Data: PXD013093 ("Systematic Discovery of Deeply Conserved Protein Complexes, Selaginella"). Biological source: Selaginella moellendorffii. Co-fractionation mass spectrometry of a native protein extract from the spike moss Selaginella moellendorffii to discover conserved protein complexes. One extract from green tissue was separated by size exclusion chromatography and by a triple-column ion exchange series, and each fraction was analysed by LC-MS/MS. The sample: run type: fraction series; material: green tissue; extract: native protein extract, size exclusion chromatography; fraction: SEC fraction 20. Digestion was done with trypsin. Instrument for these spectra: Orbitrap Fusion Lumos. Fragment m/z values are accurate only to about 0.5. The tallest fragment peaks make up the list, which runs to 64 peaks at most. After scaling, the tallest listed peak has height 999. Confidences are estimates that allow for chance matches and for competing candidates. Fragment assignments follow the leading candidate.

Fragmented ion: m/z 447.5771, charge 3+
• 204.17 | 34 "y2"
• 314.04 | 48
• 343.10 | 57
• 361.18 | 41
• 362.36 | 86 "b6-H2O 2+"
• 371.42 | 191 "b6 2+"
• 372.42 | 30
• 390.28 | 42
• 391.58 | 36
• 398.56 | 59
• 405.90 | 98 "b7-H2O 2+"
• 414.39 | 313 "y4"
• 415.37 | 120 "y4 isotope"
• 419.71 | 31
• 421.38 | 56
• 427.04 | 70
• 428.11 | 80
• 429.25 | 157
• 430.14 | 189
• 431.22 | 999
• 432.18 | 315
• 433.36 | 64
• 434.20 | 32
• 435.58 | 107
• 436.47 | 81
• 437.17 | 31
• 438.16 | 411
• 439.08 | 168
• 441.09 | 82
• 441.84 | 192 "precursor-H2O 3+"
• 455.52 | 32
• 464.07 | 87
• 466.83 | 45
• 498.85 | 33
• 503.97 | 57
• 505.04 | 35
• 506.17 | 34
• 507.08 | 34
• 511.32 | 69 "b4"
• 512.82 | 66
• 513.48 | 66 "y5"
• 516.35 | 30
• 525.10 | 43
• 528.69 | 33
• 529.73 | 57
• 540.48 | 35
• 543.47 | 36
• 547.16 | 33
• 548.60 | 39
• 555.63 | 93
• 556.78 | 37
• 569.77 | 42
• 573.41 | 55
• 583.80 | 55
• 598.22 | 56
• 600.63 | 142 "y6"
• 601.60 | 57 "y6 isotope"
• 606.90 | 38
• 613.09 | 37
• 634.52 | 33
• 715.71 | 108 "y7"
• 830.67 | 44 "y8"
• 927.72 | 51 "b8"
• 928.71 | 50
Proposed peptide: RKPEDDSVPLGK
Match confidence: 99%
Theoretical neutral mass: 1339.7096 Da
Precursor mass error: -0.1 ppm
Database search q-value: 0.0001
Order not fixed by the main ion series: R1-E4, P9-L10, G11-K12